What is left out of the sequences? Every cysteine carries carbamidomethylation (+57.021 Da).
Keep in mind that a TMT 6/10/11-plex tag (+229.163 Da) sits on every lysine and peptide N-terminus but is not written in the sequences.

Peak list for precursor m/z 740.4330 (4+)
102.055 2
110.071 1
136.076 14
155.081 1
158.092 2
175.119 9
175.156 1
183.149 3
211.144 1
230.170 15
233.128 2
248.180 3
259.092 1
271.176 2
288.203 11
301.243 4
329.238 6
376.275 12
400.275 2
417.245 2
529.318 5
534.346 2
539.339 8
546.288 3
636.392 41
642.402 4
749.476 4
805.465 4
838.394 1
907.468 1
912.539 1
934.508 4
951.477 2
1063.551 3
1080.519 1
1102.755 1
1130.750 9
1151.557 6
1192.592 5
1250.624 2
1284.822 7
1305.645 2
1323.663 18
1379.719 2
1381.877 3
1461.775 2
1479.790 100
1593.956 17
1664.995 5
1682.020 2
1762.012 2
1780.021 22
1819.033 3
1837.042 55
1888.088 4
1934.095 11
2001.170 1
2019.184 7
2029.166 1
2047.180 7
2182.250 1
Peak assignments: 376.275 (y1) | 539.339 (y2) | 636.392 (y3) | 749.476 (y4) | 912.539 (y5) | 1130.750 (b4) | 1284.822 (b6) | 1381.877 (b7) | 1593.956 (b9) | 1664.995 (b10) | 1780.021 (b11) | 1837.042 (b12) | 1934.095 (b13) | 2047.180 (b14) | 1762.012 (b11-H2O) | 1819.033 (b12-H2O) | 2029.166 (b14-H2O) | 1102.755 (a4) | 2019.184 (a14) | 155.081 (internal PG) | 183.149 (internal PL-CO) | 211.144 (internal PL) | 102.055 (E immonium) | 136.076 (Y immonium) | 230.170 (intact tag)
Rank 1: KKGEPGPPDADGPLYLPYK (99%)
Modified residues: only the fixed ones
Formula: C127[13C]16H224N26[15N]4O36
Calculated mass: 2957.7038 Da
Error: -0.3 ppm
Bond coverage: 13 of 18
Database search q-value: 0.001
Precursor neutral mass: 2957.703 Da

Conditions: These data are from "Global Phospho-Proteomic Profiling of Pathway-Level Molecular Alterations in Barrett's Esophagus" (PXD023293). The biological material was derived from Homo sapiens. Conditions of this sample: material: esophageal biopsy; multiplexed: Barrett's esophagus, paired adjacent normal and non-Barrett's control biopsies. The digestion used trypsin. Run on Q Exactive HF-X. The software merged each recognised isotope cluster into one peak at charge 1.